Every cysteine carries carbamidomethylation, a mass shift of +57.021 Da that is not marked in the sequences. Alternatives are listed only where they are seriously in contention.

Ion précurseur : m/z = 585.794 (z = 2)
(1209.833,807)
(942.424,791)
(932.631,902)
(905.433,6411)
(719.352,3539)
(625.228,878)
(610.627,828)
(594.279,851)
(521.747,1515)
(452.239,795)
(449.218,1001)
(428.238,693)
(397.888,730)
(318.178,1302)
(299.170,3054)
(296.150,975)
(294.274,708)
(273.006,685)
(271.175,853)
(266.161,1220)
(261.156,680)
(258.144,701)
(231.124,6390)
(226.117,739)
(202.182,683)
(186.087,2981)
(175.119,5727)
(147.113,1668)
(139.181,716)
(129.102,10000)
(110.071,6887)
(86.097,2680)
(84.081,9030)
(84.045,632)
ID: KHWGGGVMGNK
ID confidence: near certain
Alternative assignments: none found
Mods: none; Monoisotopic mass: 1169.5764 Da; Explained intensity: 56%; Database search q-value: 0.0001; Precursor neutral mass: 1169.573 Da
Annotated peaks: Imm-K-17 = 84.081, Imm-H = 110.071, y1-18 = 129.102, y1 = 147.113, y2 = 261.156, b2 = 266.161, y3 = 318.178, y4 = 449.218, b3 = 452.239, y10^2 = 521.747, y8 = 719.352, y9 = 905.433

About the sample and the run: This sample is of Mytilus edulis origin. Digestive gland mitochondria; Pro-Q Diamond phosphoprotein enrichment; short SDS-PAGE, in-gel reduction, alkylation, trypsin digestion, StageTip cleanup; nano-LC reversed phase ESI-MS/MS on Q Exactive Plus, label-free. Experimental condition: material: digestive gland mitochondria; extract: phosphoprotein enrichment; treatment: hypoxia-reoxygenation (10 min anoxia, 15 min reoxygenation). The enzyme used for digestion was trypsin.